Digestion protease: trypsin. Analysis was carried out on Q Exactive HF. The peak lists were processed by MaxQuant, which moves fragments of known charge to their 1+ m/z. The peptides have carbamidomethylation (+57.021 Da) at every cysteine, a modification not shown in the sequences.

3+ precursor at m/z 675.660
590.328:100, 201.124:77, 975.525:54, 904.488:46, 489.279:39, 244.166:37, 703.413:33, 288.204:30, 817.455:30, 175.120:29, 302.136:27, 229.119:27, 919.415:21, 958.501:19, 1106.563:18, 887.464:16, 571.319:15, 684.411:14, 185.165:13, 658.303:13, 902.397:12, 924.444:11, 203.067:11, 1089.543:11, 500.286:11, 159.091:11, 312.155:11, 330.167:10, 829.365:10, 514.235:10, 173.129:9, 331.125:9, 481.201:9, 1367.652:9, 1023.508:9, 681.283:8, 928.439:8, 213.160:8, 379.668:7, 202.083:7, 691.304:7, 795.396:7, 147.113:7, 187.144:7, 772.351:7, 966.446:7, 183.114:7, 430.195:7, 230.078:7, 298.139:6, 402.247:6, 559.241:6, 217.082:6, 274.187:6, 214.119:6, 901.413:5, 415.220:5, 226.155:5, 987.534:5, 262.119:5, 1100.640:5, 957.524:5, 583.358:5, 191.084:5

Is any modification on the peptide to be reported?
No, none to report.

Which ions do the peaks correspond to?
175.120 is y1+ +R, 274.187 is y2+ +V, 402.247 is y3+ +Q, 489.279 is y4+ +S, 590.328 is y5+ +T, 703.413 is y6+ +L, 817.455 is y7+ +N, 904.488 is y8+ +S, 975.525 is y9+ +A, 1106.563 is y10+ +M, 229.119 is b2+ +DL, 330.167 is b3+ +T, 559.241 is b5+ +DN, 658.303 is b6+ +V, 772.351 is b7+ +N, 919.415 is b8+ +F, 887.464 is y8-NH3+, 958.501 is y9-NH3+, 1089.543 is y10-NH3+, 312.155 is b3-H2O+, 901.413 is b8-H2O+, 902.397 is b8-NH3+, 201.124 is a2+, 202.083 is internal-SN, 214.119 is internal-NV, 217.082 is internal-TD, 230.078 is internal-DN, 262.119 is internal-NF, 331.125 is internal-TDN, 430.195 is internal-TDNV

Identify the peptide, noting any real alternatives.
DLTDNVNFMASNLTSQVR
Reliability: 99%
Alternatives: none

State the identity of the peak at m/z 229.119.
m/z 229.119 is labelled b2+, which refers to the first 2 residues (DL), charge 1+.

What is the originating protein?
histidine kinase (barA2, A0ABY3Z8S2), residues 239 to 256.

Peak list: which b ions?
b2, b3, b5, b6, b7 and b8.